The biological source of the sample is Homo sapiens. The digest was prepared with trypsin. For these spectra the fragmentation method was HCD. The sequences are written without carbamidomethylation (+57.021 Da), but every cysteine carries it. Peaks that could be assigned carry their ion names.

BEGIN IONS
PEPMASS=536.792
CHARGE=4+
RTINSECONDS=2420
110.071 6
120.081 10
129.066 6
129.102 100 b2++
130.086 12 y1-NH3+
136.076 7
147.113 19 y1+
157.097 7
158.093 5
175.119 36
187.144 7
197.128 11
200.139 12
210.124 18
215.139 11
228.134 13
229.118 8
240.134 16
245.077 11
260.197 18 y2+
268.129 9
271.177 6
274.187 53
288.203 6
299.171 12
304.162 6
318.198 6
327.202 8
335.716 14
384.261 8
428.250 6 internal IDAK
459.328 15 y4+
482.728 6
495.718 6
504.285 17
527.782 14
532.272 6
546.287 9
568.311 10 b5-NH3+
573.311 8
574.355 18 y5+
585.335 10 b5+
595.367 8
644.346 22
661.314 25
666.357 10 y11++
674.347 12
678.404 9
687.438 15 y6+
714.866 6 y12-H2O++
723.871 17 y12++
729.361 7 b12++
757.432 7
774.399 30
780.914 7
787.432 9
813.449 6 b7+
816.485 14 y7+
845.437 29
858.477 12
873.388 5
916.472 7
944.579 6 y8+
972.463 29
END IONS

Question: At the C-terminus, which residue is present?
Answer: Lysine, K.

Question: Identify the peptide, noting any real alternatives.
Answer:
1. KKQAELDEEEKEIDAKLK (prob. 0.99)

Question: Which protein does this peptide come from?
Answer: Protein bassoon (BSN, Q9UPA5), residues 2960 to 2977.

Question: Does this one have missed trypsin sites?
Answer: 4, located after K1, K2, K11 and K16.